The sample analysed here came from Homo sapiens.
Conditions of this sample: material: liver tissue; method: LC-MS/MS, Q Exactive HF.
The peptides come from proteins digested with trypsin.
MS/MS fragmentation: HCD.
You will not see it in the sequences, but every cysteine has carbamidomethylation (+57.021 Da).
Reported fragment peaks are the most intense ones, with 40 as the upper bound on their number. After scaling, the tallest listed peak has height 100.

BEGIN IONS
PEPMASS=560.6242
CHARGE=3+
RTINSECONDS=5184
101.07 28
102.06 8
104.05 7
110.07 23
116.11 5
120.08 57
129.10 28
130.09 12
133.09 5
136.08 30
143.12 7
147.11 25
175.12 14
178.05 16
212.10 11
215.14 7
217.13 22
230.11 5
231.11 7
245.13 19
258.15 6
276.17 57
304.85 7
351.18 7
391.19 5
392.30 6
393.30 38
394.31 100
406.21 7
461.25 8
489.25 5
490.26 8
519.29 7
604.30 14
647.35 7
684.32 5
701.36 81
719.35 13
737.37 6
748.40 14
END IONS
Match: FPPFFTLQPNVDTR via the M+1 peak (0.90)
Mods: none
Molecular formula: C80H115N19O21
Bond coverage: 9 of 13
Species: Homo sapiens
Precursor neutral mass: 1678.851 Da (M+1 peak)
Stretches of unproven order: F1-P2, P3-F4, F5-T6, L7-Q8
Annotated peaks: 101.07 -> immonium Q, 120.08 -> immonium F, 175.12 -> y1, 212.10 -> internal PN, 215.14 -> internal TL, 217.13 -> a2, 245.13 -> b2, 276.17 -> y2, 351.18 -> y6²⁺, 391.19 -> y3, 461.25 -> a4, 489.25 -> b4, 490.26 -> y4, 604.30 -> y5, 701.36 -> y6, 719.35 -> b6-H2O, 737.37 -> b6